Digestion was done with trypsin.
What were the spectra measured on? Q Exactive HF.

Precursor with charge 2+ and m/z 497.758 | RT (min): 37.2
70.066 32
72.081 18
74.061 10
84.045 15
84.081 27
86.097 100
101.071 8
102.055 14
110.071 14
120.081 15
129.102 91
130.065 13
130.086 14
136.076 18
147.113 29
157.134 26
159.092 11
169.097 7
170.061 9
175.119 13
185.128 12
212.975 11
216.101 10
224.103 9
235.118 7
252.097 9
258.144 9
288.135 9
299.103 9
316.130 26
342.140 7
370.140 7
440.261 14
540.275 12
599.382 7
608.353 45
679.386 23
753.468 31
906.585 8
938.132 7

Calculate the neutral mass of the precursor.
993.501 Da, where the mass equals 2 times (m/z − 1.00728).

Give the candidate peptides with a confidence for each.
WEAPAPPAR
Probability: 98%
Competing matches: none in contention

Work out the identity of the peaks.
70.066 [immonium P], 84.045 [immonium E-H2O], 102.055 [immonium E], 159.092 [immonium W], 175.119 [y1], 288.135 [a2], 316.130 [b2], 440.261 [y4], 608.353 [y6], 679.386 [y7]

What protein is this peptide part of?
COP9 signalosome complex subunit 1 (GPS1, A0AAA9S1F3), residues 308 to 316.

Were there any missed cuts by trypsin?
No site was missed.